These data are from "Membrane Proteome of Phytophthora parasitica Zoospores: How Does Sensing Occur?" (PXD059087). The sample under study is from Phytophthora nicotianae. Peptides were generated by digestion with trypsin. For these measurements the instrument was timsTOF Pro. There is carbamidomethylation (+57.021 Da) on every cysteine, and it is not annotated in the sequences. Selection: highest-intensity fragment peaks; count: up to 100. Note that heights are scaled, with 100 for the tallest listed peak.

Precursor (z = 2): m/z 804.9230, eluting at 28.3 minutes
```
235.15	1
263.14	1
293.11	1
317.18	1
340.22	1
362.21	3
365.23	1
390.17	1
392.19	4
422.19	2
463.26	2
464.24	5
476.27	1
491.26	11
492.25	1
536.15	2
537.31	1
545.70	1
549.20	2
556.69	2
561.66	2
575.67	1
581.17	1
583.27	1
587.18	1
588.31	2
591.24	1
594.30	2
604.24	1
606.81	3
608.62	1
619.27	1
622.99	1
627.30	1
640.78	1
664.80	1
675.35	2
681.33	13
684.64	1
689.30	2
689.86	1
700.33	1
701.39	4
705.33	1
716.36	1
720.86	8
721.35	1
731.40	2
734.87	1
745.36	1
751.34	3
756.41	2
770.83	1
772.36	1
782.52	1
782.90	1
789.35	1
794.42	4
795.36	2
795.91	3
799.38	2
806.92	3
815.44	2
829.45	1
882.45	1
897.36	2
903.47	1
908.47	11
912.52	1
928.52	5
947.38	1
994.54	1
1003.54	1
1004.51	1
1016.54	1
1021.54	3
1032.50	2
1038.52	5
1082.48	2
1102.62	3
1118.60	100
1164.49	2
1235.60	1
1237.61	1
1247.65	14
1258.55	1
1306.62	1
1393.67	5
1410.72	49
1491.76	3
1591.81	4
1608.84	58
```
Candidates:
1) VVYEPINLSQQYR, 99%
Modified residues: none
Elemental formula: C73H113N19O22
Precursor mass error: +0.4 ppm
Matched intensity: 58%
Cleavages seen: 8 of 12
Source protein: NADH dehydrogenase subunit 9 (nad9, A0A222AK38)
Measured neutral mass: 1607.831 Da
Residues the ladder does not order: Q10-R13
Peaks accounted for:
| m/z | ion |
|---|---|
| 594.30 | y4 |
| 681.33 | y5 |
| 794.42 | y6 |
| 908.47 | y7 |
| 1021.54 | y8 |
| 1118.60 | y9 |
| 1247.65 | y10 |
| 1410.72 | y11 |
| 362.21 | b3 |
| 491.26 | b4 |
| 588.31 | b5 |
| 701.39 | b6 |
| 815.44 | b7 |
| 928.52 | b8 |
| 1003.54 | y8-H2O |
| 1004.51 | y8-NH3 |
| 1393.67 | y11-NH3 |
| 1491.76 | y12-H2O |
| 463.26 | a4 |
| 795.91 | precursor-H2O++ |
| 235.15 | int VY-CO |
| 263.14 | int VY |
| 293.11 | int YE |